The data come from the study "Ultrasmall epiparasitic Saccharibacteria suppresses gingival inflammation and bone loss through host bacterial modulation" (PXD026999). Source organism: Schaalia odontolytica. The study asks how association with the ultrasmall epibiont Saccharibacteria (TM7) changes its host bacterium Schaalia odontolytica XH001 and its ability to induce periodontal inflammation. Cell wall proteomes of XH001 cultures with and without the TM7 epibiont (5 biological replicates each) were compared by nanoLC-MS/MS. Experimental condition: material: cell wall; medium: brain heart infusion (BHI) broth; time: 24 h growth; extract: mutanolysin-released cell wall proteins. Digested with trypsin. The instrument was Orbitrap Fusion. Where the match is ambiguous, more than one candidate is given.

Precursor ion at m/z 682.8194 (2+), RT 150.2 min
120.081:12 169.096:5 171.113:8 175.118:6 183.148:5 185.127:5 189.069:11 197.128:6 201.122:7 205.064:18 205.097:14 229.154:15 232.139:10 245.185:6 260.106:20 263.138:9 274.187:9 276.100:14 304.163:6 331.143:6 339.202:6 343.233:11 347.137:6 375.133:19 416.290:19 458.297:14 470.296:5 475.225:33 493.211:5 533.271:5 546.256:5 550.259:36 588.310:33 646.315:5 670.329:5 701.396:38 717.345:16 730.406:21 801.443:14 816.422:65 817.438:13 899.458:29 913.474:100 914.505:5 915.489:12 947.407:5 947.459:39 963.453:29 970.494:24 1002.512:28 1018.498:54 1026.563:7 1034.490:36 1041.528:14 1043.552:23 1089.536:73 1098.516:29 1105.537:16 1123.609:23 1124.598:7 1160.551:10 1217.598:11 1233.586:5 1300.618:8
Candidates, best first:
- M[Oxidation]GAAAMDLINEGR, probable
- MGAAAM[Oxidation]DLINEGR, unlikely
Positional isomers that this scan does not fully resolve.
Mods: oxidation on M1 | Molecular formula: C54H93N17O20S2 | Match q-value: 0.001 | From protein: Phosphoenolpyruvate carboxykinase [GTP] (pckG, A0A0V8RYG4) | Protein positions: 163-175 | Taxon: Schaalia odontolytica | Measured neutral mass: 1363.624 Da
Ion assignments under the best match: 175.118 [y1+]; 205.064 [b2+]; 232.139 [y2+]; 276.100 [b3+]; 347.137 [b4+]; 475.225 [y4+]; 588.310 [y5+]; 701.396 [y6+]; 816.422 [y7+]; 947.459 [y8+]; 1018.498 [y9+]; 1089.536 [y10+]; 1217.598 [y12+]